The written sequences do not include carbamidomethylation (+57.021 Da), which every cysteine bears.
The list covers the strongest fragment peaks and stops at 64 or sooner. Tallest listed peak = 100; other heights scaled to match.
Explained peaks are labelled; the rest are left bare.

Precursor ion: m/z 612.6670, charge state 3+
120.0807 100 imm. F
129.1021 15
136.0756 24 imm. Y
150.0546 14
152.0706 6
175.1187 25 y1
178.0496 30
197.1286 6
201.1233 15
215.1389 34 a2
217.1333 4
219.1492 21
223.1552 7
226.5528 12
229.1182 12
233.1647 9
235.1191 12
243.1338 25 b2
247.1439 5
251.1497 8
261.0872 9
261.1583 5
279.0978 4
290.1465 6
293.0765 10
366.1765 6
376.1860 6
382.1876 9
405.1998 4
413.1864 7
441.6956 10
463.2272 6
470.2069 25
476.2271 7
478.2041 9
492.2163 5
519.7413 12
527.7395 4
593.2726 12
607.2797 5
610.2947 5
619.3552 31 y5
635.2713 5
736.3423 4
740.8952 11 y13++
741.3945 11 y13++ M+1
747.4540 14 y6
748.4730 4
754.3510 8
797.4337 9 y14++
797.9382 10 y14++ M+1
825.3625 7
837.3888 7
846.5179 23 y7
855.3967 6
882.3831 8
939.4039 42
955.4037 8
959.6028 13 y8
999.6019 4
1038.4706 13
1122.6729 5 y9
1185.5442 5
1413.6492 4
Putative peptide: LELGADDYIVKPFSIR
Conf.: 99%
Mods: none; Formula: C85H134N20O25; Intensity explained: 42%; Protein: Response regulator with CheY-like receiver domain and winged-helix DNA-binding domain (Ferpe_0080, H9U9P9); Location: 96-111; Termini: one end was not made by the enzyme; Residues the ladder does not order: L1-E2, G4-D7, P12-I15

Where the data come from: Organism: Fervidobacterium pennivorans DSM 9078. Sample details: strain: DSM 9078; genome: CP003260. Peptides were generated by digestion with trypsin. Spectrometer: Orbitrap Exploris 480.